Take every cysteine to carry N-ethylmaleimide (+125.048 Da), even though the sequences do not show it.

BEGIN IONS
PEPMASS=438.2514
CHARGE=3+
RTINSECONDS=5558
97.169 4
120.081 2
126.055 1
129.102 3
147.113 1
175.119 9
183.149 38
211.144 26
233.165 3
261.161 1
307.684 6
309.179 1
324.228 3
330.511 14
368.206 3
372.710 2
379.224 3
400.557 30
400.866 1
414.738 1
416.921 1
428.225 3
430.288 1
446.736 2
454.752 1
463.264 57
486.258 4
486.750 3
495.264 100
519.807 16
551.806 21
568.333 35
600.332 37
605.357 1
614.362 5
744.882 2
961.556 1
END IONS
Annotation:
- 175.119: y1+
- 430.288: y3+
- 446.736: y7++
- 495.264: y8++
- 330.511: y8+++
- 551.806: y9++
- 368.206: y9+++
- 600.332: y10++
- 400.557: y10+++
- 211.144: b2+
- 324.228: b3+
- 414.738: y7-CH4SO++
- 463.264: y8-CH4SO++
- 486.258: y8-H2O++
- 486.750: y8-NH3++
- 519.807: y9-CH4SO++
- 568.333: y10-CH4SO++
- 183.149: a2+
- 416.921: prec-CH4SO+++
Putative peptide: LPLPM[+15.9949]SEVVRR (prob. 0.99)
Precursor error: -0.7 ppm; Bond coverage: 6 of 10; Protein: E1 ubiquitin-activating enzyme (Uba1, Q8T0L3); Location: 1144-1154; Taxon: Drosophila melanogaster; Neutral mass: 1311.732 Da; Stretches of unproven order: M5-V8, V9-R10

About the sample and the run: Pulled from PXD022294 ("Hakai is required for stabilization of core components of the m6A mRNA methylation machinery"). The biological source of the sample is Drosophila melanogaster. Sample conditions: strain: S2R+; material: cells; genotype: control knockdown (lacZ dsRNA). The peptides come from proteins digested with trypsin. Instrument: Q Exactive Plus; fragmentation: HCD.